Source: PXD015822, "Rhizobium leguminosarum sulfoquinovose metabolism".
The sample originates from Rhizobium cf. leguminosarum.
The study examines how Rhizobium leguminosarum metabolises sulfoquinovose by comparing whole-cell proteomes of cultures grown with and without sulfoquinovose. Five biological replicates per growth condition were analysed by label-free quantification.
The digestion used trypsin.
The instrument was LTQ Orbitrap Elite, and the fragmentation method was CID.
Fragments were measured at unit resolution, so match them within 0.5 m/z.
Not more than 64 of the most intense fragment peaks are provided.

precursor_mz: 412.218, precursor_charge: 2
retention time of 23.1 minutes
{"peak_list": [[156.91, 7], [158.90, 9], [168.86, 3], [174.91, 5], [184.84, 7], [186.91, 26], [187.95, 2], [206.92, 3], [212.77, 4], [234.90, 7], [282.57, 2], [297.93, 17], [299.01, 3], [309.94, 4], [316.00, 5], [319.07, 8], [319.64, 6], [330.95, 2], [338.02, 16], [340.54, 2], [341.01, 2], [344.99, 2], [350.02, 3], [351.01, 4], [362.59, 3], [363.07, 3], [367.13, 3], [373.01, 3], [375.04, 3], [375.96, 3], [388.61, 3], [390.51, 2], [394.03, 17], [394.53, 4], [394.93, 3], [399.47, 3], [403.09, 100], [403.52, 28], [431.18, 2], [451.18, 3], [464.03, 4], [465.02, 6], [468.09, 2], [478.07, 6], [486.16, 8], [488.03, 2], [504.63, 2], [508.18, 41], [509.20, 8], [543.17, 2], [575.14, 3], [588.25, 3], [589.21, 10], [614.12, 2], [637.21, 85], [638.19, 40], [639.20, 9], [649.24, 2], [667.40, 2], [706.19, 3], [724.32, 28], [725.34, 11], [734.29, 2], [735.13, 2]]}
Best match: VSEGIYR
Reliability: 0.80
Other contenders: VSEGLYR (prob. 0.20)
Measured neutral mass: 822.421 Da
Annotation, assuming the first: 158.90 = a2; 174.91 = y1; 186.91 = b2; 297.93 = b3-H2O; 316.00 = b3; 338.02 = y2; 373.01 = b4; 403.09 = precursor-H2O 2+; 451.18 = y3; 468.09 = b5-H2O; 486.16 = b5; 508.18 = y4; 509.20 = y4 iso1; 637.21 = y5; 638.19 = y5 iso1; 649.24 = b6; 706.19 = y6-H2O; 724.32 = y6; 725.34 = y6 iso1